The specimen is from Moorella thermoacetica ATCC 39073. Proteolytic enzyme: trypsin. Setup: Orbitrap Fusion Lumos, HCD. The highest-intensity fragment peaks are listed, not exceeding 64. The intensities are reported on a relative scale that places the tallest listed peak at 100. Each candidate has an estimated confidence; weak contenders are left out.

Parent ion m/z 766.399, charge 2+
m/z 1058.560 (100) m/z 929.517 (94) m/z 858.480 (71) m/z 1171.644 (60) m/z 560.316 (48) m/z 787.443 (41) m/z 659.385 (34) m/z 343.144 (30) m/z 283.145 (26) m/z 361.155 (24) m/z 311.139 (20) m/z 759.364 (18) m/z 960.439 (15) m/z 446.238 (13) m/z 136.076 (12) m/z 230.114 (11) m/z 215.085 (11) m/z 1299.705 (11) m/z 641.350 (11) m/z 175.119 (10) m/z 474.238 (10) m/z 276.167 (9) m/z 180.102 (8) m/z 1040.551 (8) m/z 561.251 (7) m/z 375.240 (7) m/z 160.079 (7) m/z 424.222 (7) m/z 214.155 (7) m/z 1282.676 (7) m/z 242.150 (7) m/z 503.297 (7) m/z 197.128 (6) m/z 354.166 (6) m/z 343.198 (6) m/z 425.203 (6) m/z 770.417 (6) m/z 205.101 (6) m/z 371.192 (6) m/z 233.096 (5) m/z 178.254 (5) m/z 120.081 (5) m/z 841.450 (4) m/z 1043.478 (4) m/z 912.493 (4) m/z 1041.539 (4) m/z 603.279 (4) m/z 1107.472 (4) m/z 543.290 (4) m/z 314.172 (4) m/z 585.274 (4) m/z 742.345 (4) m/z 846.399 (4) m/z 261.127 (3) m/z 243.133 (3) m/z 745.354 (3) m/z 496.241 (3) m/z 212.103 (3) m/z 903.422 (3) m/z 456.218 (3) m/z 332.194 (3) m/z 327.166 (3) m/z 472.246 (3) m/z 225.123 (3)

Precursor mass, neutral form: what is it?
In daltons, 1530.783, from (m/z − 1.00728) × 2.

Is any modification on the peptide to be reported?
No.

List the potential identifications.
1. MTQLEAAQVGQVTR: confident

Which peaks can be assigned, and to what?
1058.560 = y(10); 929.517 = y(9); 858.480 = y(8); 1171.644 = y(11); 560.316 = y(5); 787.443 = y(7); 659.385 = y(6); 343.144 = b(3)-H2O; 361.155 = b(3); 230.114 = internal TQ; 215.085 = b(2)-H2O; 1299.705 = y(12); 641.350 = y(12)-H2O++; 175.119 = y(1); 474.238 = b(4); 276.167 = y(2); 1040.551 = y(10)-H2O; 375.240 = y(3); 214.155 = internal QL-CO; 1282.676 = y(12)-NH3; 242.150 = internal QL; 503.297 = y(4); 343.198 = internal TQL; 770.417 = y(7)-NH3; 205.101 = a(2); 371.192 = internal QLE; 233.096 = b(2); 841.450 = y(8)-NH3; 912.493 = y(9)-NH3; 1041.539 = y(10)-NH3; 603.279 = b(5); 543.290 = y(5)-NH3; 314.172 = internal LEA; 585.274 = b(5)-H2O; 243.133 = internal LE; 745.354 = b(7); 212.103 = internal TQ-H2O; 225.123 = internal LE-H2O
Likely also present: YFLM(+15.99)GGSPTDNNAK (2+), giving 311.139 = b(2); 332.194 = y(3); 424.222 = b(3); 446.238 = y(4); 759.364 = y(7); 846.399 = y(8); 903.422 = y(9); 960.439 = y(10); 1107.472 = y(11)